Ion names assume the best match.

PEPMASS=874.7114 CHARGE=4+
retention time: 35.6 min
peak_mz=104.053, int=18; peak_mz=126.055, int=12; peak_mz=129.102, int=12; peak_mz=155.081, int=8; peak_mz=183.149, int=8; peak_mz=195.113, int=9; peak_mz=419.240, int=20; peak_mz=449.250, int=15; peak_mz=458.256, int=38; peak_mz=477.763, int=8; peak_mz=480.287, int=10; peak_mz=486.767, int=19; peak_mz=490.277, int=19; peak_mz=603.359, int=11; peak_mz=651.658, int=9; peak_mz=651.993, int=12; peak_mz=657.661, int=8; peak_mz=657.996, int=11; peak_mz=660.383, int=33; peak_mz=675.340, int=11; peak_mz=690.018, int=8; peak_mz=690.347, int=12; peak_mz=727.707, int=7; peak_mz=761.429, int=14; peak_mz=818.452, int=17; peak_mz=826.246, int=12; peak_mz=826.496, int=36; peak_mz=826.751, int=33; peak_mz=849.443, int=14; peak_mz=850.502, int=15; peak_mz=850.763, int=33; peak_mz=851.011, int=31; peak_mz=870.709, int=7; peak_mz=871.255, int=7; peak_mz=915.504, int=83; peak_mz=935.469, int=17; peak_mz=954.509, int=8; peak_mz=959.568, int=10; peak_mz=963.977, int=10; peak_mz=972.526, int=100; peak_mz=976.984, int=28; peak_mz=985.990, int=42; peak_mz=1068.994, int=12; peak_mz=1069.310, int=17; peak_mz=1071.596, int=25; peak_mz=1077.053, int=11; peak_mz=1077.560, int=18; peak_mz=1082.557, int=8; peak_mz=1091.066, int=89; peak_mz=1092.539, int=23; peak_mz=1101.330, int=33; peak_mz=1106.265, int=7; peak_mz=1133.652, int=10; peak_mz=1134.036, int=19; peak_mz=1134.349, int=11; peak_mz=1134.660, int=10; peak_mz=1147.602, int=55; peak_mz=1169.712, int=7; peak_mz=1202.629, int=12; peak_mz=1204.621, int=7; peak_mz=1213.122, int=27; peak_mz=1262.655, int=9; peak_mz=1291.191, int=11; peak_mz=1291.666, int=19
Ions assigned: y3 +PFR (419.240) | y4 +A (490.277) | y5 +I (603.359) | y6 +G (660.383) | y7 +T (761.429) | y8 +G (818.452) | y9 +P (915.504) | y9^2+ (458.256) | y10 +G (972.526) | y10^2+ (486.767) | y11 +V (1071.596) | y12 +M (1202.629) | b14^2+ (849.443) | b16^2+ +GD (935.469) | b17^2+ +T (985.990) | b17^3+ (657.661) | b18^3+ +P (690.018) | b19^2+ +I (1091.066) | b19^3+ (727.707) | b20^2+ +I (1147.602) | b21^2+ +M (1213.122) | b22^2+ +V (1262.655) | y9-H2O^2+ (449.250) | y10-H2O (954.509) | y10-H2O^2+ (477.763) | b17-H2O^2+ (976.984) | int GP (155.081) | immonium M (104.053) | b17^3+ 13C (657.996) | b18^3+ 13C (690.347)
Candidates:
#1 VFVHTNKNFRLPEDGDTPIIMVGPGTGIAPFR: 0.90
Molecular formula: C159H247N43O44S | Precursor mass error: +0.9 ppm | Bond coverage: 15 of 31 | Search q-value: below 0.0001 | Protein match: assimilatory sulfite reductase (NADPH) (Amuc_0631, B2UPJ1) | Residues: 215-246 | Organism: Akkermansia muciniphila | Residues the ladder does not order: V1-D14, G15-D16, P30-R32

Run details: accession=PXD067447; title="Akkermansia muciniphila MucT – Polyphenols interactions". The sample derives from Akkermansia muciniphila ATCC BAA-835. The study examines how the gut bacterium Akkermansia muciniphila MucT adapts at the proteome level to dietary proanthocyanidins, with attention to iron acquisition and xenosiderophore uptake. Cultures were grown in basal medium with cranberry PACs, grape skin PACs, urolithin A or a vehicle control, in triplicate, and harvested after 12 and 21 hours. Experimental condition: strain: MucT (ATCC BAA-835); material: cells; medium: basal medium; treatment: vehicle control; time: 21 h. Digested with trypsin. Note that the data were acquired on Orbitrap Exploris 480 with HCD fragmentation.